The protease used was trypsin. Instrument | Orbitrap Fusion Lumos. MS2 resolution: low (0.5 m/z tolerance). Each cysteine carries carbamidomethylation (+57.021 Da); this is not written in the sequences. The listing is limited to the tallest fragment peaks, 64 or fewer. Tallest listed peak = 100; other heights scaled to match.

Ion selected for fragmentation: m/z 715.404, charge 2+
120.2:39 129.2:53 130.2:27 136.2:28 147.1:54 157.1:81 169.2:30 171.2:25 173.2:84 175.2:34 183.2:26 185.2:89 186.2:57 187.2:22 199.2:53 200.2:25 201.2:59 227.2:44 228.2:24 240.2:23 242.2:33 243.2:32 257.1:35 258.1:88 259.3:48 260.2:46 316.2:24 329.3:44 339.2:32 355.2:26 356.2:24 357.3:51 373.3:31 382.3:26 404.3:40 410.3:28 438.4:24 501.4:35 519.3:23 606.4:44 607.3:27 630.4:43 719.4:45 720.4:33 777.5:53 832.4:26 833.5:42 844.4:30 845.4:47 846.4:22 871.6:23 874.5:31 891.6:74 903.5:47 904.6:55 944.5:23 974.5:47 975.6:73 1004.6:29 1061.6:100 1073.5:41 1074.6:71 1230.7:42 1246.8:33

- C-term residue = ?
  Arginine, symbol R.

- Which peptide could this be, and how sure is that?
  TVGVVAALLSDTQR
Confidence: 0.99

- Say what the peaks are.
  b3+ 258.1 | a2+ 173.2 | y1-H2O+ 157.1 | b2+ 201.2 | b4+ 357.3 | y9+ 974.5 | y8+ 903.5 | y6+ 719.4 | y5+ 606.4 | a4+ 329.3 | y10+ 1073.5 | y3+ 404.3 | y1+ 175.2 | b4-H2O+ 339.2 | y7+ 832.4 | b2-H2O+ 183.2 | b5-H2O+ 438.4 | b3-H2O+ 240.2 | y4+ 519.3

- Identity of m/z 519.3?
  The identity of the m/z 519.3 peak is y4+: the last 4 residues (DTQR), charge 1+.

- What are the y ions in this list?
  y1, y3, y4, y5, y6, y7, y8, y9 and y10.

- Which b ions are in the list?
  b2, b3 and b4.